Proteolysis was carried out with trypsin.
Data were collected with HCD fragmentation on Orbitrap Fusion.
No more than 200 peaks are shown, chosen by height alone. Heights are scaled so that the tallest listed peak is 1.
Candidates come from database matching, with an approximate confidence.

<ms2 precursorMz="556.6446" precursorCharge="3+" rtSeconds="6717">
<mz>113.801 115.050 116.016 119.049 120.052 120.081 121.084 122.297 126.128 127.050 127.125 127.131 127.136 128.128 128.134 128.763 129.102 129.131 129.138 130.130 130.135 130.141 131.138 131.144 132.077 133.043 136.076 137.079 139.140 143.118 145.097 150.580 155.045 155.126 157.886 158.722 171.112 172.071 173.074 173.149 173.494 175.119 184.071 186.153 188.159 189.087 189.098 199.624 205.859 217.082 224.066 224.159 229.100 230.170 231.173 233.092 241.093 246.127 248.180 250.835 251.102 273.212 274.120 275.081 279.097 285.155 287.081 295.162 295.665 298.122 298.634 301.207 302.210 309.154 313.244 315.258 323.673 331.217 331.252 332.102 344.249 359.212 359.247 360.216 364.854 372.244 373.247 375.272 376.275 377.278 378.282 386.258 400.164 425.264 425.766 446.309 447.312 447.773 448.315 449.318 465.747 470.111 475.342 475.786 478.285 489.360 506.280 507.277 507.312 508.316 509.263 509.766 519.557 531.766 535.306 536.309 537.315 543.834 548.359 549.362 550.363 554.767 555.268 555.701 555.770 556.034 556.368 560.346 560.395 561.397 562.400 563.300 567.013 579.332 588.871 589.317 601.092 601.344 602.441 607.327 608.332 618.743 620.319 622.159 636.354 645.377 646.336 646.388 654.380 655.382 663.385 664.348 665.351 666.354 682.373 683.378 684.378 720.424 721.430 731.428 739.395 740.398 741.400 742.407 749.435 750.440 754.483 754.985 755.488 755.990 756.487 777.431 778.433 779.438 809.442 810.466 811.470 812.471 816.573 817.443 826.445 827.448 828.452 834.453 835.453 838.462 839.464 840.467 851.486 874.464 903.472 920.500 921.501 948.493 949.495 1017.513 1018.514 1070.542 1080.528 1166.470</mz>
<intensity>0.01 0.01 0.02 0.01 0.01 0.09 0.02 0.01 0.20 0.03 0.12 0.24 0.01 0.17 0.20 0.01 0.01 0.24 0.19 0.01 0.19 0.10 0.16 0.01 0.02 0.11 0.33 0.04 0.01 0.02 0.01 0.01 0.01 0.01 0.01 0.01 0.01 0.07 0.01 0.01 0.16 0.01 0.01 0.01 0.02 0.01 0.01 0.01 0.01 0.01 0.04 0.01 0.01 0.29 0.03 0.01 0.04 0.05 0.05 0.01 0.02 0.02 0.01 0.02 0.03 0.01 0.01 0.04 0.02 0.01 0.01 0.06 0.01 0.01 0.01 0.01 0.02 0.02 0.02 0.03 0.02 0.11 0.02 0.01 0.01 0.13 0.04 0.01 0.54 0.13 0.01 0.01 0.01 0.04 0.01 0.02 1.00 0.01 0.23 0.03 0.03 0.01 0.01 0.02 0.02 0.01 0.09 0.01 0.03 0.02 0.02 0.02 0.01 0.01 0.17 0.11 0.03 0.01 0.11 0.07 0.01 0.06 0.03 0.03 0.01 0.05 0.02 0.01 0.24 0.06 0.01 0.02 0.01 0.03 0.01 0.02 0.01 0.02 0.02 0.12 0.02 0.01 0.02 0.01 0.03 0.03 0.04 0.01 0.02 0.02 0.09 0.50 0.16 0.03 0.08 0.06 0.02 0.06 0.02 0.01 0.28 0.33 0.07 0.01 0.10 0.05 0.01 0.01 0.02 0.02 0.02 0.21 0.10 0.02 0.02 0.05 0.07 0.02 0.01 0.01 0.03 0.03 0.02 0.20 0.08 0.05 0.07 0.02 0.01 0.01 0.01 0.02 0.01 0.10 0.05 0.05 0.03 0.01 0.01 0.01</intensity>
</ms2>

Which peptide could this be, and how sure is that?
1. [TMT6plex]-EFTGLGNC[Carbamidomethyl]LAK[TMT6plex], probability 99%

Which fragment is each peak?
immonium F = 120.081 | immonium F iso1 = 121.084 | tag reporter = 126.128 | tag reporter = 127.125 | tag reporter = 127.131 | tag reporter = 127.136 | tag reporter = 128.128 | tag reporter = 128.134 | tag reporter = 129.131 | tag reporter = 129.138 | tag reporter = 130.130 | tag reporter = 130.135 | tag reporter = 130.141 | tag reporter = 131.138 | tag reporter = 131.144 | immonium C(cam) = 133.043 | int(GL-CO) = 143.118 | int(GL) = 171.112 | int(GN) = 172.071 | int(GN) iso1 = 173.074 | y2^2 = 224.159 | intact tag = 230.170 | intact tag iso1 = 231.173 | int(C[Carbamidomethyl]L-CO) = 246.127 | int(C[Carbamidomethyl]L) = 274.120 | int(NC[Carbamidomethyl]) = 275.081 | int(LGN) = 285.155 | a1 = 331.217 | int(GNC[Carbamidomethyl]) = 332.102 | b1 = 359.212 | y1-NH3 = 359.247 | b1 iso1 = 360.216 | y1 = 376.275 | y1 iso1 = 377.278 | y1 iso2 = 378.282 | y2 = 447.312 | y2 iso1 = 448.315 | y2 iso2 = 449.318 | a2 = 478.285 | b2 = 506.280 | y3 = 560.395 | y3 iso1 = 561.397 | y3 iso2 = 562.400 | a3 = 579.332 | b3-H2O = 589.317 | b3 = 607.327 | b3 iso1 = 608.332 | a4 = 636.354 | b4-H2O = 646.336 | b4 = 664.348 | b4 iso1 = 665.351 | b4 iso2 = 666.354 | y4 = 720.424 | y4 iso1 = 721.430 | a5 = 749.435 | a5 iso1 = 750.440 | b5 = 777.431 | b5 iso1 = 778.433 | b5 iso2 = 779.438 | y5-NH3 = 817.443 | b6 = 834.453 | b6 iso1 = 835.453 | y6-NH3 = 874.464 | a7 = 920.500 | a7 iso1 = 921.501 | b7 = 948.493 | b7 iso1 = 949.495
Another precursor seems to contribute: [TMT6plex]-AAYFGVYDTAK[TMT6plex] (3+), giving b2 = 372.244 | b3 = 535.306 | y3 = 548.359 | y4 = 663.385 | b4 = 682.373 | b5 = 739.395 | y5 = 826.445 | b6 = 838.462